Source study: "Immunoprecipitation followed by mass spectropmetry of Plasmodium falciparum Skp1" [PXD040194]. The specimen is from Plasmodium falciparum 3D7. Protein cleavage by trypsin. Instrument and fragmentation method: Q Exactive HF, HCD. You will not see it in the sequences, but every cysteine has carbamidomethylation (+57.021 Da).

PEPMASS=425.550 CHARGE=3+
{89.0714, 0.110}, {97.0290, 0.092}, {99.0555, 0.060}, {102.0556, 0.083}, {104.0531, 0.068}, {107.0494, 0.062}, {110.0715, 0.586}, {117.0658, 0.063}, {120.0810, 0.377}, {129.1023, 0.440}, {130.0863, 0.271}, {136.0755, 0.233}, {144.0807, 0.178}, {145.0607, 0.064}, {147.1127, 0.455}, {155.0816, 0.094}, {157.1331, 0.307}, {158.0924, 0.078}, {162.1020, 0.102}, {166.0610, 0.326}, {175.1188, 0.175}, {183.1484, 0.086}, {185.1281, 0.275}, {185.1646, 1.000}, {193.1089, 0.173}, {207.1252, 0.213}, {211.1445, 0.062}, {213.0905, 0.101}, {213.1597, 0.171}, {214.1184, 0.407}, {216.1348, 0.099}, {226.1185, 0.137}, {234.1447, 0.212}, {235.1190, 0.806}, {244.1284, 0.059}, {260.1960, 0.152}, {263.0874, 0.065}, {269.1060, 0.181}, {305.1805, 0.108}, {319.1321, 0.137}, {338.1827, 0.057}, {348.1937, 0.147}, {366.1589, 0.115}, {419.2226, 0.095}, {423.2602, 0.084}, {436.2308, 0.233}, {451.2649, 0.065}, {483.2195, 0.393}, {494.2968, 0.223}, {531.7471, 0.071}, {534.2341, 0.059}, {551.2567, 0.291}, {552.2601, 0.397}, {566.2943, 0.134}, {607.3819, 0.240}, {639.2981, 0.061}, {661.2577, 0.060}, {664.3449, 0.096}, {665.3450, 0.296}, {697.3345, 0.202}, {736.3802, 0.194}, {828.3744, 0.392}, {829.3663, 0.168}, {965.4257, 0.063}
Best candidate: VLPHMMFNASK
Confidence: 99%
Competing matches: none close
Intensity explained: 41%; Bonds covered: 9 of 10; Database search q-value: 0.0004; Protein match: Eukaryotic translation initiation factor 3 subunit K (PF3D7_0310600.1, Q9NFE6); Position in protein: 15-25
Peak identities: {"imm(M)": 104.0531, "imm(H)": 110.0715, "imm(F)": 120.0810, "y1-18": 129.1023, "y1-17": 130.0863, "y1": 147.1127, "a2": 185.1646, "b2": 213.1597, "y2-18": 216.1348, "y2": 234.1447, "y3": 305.1805, "int PHM": 366.1589, "y4": 419.2226, "y8^2": 483.2195, "y9^2": 531.7471, "y5": 566.2943, "y6": 697.3345, "y7": 828.3744, "y8": 965.4257}